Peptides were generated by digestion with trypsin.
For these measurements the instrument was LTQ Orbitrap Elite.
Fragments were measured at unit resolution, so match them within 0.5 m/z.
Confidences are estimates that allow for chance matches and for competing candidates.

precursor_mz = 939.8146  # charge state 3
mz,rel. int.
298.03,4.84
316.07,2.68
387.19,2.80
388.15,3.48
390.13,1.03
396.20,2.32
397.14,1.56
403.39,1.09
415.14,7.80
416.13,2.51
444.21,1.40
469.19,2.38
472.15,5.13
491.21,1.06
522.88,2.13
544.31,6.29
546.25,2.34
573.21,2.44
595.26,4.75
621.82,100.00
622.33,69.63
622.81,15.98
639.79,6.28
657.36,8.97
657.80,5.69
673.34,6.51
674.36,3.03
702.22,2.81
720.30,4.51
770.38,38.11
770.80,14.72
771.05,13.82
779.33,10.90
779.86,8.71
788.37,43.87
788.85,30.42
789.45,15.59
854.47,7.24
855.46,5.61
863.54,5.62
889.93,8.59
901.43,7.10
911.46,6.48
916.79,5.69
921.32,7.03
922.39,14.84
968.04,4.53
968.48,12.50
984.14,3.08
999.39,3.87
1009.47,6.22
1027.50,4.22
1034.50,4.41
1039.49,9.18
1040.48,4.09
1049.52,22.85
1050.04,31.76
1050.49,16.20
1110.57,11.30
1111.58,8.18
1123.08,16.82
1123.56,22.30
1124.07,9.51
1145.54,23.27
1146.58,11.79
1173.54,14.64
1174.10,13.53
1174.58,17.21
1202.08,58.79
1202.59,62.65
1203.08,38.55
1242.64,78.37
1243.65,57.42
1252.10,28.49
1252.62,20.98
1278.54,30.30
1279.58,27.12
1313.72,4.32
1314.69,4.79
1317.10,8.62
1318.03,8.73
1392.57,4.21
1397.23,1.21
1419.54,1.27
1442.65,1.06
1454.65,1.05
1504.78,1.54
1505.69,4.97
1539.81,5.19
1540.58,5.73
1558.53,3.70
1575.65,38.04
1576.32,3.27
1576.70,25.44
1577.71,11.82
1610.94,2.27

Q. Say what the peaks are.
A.
544.31 y5
673.34 y6
901.43 y8
1145.54 y10
1242.64 y11
621.82 y11++
1313.72 y12
657.36 y12++
1442.65 y13
1539.81 y14
770.38 y14++
1610.94 y15
854.47 y16++
889.93 y17++
968.48 y18++
1050.04 y19++
1123.56 y20++
1173.54 y21++
1202.59 y22++
1252.10 y23++
1317.10 y24++
316.07 b3
415.14 b4
472.15 b5
573.21 b6
720.30 b7
1039.49 b9
1110.57 b10
1278.54 b12
1504.78 b14
1575.65 b15
788.37 b15++
469.19 y4-H2O
298.03 b3-H2O
702.22 b7-H2O
779.33 b15-H2O++
387.19 a4
416.13 b4 iso1
674.36 y6 iso1
1040.48 b9 iso1
1111.58 b10 iso1
1146.58 y10 iso1
1243.65 y11 iso1
1279.58 b12 iso1

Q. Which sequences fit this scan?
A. SPMVGTFYRAPAPEAPPFVEEGQLVK
ID confidence: 99%

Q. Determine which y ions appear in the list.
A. y5, y6, y8, y10, y11, y12, y13, y14, y15, y16, y17, y18, y19, y20, y21, y22, y23 and y24.

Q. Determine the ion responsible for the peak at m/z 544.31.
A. The peak at m/z 544.31 is the ion y5, which here means the last 5 residues (GQLVK), charge 1+.

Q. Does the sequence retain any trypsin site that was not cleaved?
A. 1 found, after R9.

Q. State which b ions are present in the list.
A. b3, b4, b5, b6, b7, b9, b10, b12, b14 and b15.